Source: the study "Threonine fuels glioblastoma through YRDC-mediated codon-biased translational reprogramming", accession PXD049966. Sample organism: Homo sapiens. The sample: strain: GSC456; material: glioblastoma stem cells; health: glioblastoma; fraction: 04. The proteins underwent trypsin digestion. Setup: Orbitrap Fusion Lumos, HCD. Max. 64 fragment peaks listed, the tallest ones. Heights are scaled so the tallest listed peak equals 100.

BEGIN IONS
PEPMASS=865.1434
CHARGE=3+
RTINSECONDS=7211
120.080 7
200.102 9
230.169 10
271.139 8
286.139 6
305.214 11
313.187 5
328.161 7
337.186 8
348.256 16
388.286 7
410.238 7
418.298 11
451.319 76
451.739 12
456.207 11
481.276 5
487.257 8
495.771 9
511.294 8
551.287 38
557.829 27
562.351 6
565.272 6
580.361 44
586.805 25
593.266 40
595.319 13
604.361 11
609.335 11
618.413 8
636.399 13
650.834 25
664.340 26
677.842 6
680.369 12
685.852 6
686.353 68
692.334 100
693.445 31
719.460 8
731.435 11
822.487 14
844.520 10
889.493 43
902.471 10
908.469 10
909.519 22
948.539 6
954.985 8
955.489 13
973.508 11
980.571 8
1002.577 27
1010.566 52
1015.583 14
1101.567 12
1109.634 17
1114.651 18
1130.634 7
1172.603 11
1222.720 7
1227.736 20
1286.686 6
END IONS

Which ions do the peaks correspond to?
y1 451.32, y2 580.36, y3 693.45, y4 822.49, y5 909.52, y6 1010.57, y7 1109.63, y8 1222.72, b1 456.21, b2 593.27, b3 692.33, b5 902.47, b5(2+) 451.74, b6 973.51, b6(2+) 487.26, b7 1101.57, b7(2+) 551.29, b8 1172.60, b8(2+) 586.81, b9(2+) 650.83, b10(2+) 686.35, y2-H2O 562.35, b6-H2O 955.49, b10-NH3(2+) 677.84, a2 565.27, a3 664.34, internal AQ 200.10, internal AQA 271.14, internal LAQ 313.19, internal QAQ 328.16, internal PLAQ 410.24, internal PLAQA 481.28, internal PLAQAQ 609.34, whole tag 305.21

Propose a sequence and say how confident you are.
(tmtpro)-C(triox)HVPLAQAQALVTSELEK(tmtpro) [90%]

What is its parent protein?
Protein FAM136A (FAM136A, Q96C01), residues 57 to 74.

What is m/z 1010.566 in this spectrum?
At m/z 1010.566: y6, corresponding to the last 6 residues (TSELEK), charge 1+.